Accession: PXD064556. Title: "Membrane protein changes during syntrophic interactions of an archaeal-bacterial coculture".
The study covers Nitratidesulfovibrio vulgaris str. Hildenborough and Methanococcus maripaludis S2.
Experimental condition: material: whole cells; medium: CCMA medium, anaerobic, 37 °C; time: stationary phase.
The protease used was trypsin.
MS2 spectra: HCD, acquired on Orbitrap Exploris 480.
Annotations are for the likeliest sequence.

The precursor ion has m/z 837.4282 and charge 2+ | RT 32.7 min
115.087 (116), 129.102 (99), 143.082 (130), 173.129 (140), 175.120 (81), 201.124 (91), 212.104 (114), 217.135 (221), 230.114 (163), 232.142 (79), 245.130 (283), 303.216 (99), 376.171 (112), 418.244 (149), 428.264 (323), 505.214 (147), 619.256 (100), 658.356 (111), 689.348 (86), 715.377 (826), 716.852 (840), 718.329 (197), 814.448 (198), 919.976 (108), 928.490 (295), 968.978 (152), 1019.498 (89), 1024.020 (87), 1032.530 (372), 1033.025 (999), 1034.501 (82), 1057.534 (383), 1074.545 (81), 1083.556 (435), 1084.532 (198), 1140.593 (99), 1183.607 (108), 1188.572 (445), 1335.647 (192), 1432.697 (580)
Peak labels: 175.120 y1 | 232.142 y2 | 428.264 y4 | 658.356 y6 | 715.377 y7 | 814.448 y8 | 928.490 y9 | 1057.534 y10 | 1188.572 y11 | 1335.647 y12 | 1432.697 y13 | 716.852 y13++ | 217.135 int(PF-CO) | 245.130 int(PF) | 376.171 int(PFM) | 505.214 int(PFME) | 619.256 int(PFMEN) | 718.329 int(PFMENV)
Best hit: GAIPFMENVGTEPVGR (very strong)
Elemental formula: C73H116N20O23S
Monoisotopic mass: 1672.8243 Da
Precursor error: +10.5 ppm
Neutral mass: 1672.842 Da